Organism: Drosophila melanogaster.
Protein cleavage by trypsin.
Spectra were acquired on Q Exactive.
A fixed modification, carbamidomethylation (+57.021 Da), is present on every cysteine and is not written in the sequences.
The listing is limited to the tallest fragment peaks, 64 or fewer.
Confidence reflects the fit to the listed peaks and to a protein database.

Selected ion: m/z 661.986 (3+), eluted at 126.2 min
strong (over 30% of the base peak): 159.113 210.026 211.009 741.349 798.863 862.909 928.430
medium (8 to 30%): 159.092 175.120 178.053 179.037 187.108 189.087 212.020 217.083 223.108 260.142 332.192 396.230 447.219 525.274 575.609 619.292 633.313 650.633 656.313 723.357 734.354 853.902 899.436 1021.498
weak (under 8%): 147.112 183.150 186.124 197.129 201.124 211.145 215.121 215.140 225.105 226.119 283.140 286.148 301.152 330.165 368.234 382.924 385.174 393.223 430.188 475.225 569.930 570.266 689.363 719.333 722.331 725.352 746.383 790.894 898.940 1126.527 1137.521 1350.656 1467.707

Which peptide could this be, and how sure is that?
KMKDTDSEEEIREAFR (confidence 0.99)

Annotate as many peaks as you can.
175.120: y1; 260.142: b2; 393.223: y3; 396.230: y6²⁺; 525.274: y8²⁺; 575.609: y14³⁺; 619.292: y15³⁺; 633.313: y10²⁺; 656.313: parent-NH3³⁺; 741.349: y12²⁺; 798.863: y13²⁺; 853.902: y14-H2O²⁺; 862.909: y14²⁺; 928.430: y15²⁺